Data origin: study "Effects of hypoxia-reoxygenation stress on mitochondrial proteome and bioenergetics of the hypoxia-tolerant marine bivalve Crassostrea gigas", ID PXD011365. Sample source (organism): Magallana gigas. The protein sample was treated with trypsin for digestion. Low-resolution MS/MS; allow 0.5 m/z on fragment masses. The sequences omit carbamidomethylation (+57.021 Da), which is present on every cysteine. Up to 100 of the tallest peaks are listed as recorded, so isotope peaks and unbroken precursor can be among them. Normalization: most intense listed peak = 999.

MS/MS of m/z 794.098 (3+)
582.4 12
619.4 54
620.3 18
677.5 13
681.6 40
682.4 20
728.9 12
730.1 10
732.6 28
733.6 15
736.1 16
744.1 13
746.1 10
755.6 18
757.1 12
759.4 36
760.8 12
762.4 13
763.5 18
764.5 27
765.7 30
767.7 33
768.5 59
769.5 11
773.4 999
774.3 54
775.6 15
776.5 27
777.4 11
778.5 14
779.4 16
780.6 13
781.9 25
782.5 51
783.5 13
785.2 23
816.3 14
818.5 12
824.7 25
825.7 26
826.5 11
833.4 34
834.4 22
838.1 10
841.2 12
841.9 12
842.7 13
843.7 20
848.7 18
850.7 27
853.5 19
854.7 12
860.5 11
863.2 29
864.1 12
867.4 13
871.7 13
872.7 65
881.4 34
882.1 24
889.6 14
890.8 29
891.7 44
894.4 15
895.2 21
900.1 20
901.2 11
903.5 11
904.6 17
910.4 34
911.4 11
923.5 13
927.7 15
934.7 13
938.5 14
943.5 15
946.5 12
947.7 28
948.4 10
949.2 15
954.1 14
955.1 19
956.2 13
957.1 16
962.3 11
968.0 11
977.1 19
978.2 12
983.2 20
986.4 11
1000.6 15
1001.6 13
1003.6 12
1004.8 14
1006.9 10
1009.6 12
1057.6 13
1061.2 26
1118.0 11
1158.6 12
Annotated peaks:
619.4 y5+
732.6 y6+ +L
850.7 y17++
900.1 y18++ +V
681.6 b7+
782.5 b8+ +T
620.3 y5+ 13C
682.4 b7+ 13C
733.6 y6+ 13C
783.5 b8+ 13C
Peptide: GVLQALVTAFGTGSSSATLPVTFR (confidence 0.99)
PTMs: none
Monoisotopic mass: 2379.2798 Da
Share of listed intensity explained: 10%
Bonds covered: 5 of 23
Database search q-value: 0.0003
Residues the ladder does not order: G1-L6, A9-T18, P20-R24